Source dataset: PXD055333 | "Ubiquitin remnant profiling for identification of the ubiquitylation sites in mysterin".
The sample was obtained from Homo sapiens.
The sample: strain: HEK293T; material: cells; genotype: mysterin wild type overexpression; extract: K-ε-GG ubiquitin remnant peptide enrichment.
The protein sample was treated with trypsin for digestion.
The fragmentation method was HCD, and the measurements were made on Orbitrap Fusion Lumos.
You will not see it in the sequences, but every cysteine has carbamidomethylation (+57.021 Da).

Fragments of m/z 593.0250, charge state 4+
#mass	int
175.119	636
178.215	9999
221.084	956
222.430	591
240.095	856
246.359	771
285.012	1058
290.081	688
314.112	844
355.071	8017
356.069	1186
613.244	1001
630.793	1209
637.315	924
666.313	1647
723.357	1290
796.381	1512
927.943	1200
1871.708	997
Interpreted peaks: 175.119 y1, 240.095 b2-NH3, 613.244 b5-H2O, 630.793 y8++, 637.315 y4, 666.313 y9++, 796.381 y11++
Match: QQMQDFFLAHK[GG]DEEWFR
Confidence: fairly high
Mods: a diglycine remnant of ubiquitin on K11 | Formula: C107H149N29O31S | Calculated mass: 2368.0695 Da | Explained intensity: 22% | Bonds covered: 5 of 16 | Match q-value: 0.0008 | From protein: Serrate RNA effector molecule homolog (SRRT, Q9BXP5) | Residues: 182-198 | Species: Homo sapiens | Precursor neutral mass: 2368.071 Da | Order taken from the database: Q1-F6, F7-L8, H10-E13, E14-F16